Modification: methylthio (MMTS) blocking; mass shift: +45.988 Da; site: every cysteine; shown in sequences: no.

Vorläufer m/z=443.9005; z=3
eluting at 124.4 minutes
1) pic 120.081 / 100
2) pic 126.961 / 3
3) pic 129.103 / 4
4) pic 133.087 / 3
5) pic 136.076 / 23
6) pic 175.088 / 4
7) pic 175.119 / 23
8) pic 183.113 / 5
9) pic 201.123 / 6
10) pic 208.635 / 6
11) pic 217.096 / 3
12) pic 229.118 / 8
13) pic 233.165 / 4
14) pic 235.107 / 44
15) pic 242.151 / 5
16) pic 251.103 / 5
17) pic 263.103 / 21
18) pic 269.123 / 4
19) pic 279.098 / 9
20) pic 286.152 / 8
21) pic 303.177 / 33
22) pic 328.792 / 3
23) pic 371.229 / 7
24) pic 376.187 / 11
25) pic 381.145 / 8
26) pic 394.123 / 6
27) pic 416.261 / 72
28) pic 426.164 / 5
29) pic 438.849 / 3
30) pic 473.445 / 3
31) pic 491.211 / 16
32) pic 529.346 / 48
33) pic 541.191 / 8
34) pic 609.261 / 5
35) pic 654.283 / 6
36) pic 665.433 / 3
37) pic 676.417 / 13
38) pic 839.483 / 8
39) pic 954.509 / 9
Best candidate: DFIDYFLIQR
Confidence: 0.99
Alternatives: -
Molecular formula: C64H92N14O17; Explained intensity: 86%; Bond coverage: 8 of 9; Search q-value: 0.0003; Source protein: Cytochrome P450 2C12, female-specific (Cyp2c12, P11510); Position in protein: 262-271; Species: Rattus norvegicus; Residues whose order the peaks leave open: D1-F2
Interpreted peaks:
175.119: y(1)
303.177: y(2)
416.261: y(3)
208.635: y(3) 2+
529.346: y(4)
676.417: y(5)
839.483: y(6)
954.509: y(7)
263.103: b(2)
376.187: b(3)
491.211: b(4)
654.283: b(5)
286.152: y(2)-NH3
235.107: a(2)
201.123: internal ID-CO
229.118: internal ID
242.151: internal IQ
251.103: internal DY-CO
279.098: internal DY
426.164: internal DYF
120.081: immonium F
136.076: immonium Y

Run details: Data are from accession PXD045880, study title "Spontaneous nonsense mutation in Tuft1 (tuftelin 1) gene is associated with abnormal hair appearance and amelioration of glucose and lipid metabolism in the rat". Sample species: Rattus norvegicus. Liver powder solubilised in 1% SDS, reduced with TCEP, alkylated with MMTS, SP4 cleanup, Lys-C/trypsin digestion, C18 desalting; 50 cm C18 nanoLC, 120 min gradient, Orbitrap Exploris 480 DDA with FAIMS (-40/-60 V). Sample conditions: strain: BXH6 recombinant inbred; material: liver; genotype: wild type. Proteins were proteolysed with trypsin. Mass spectrometer Orbitrap Exploris 480, fragmentation HCD.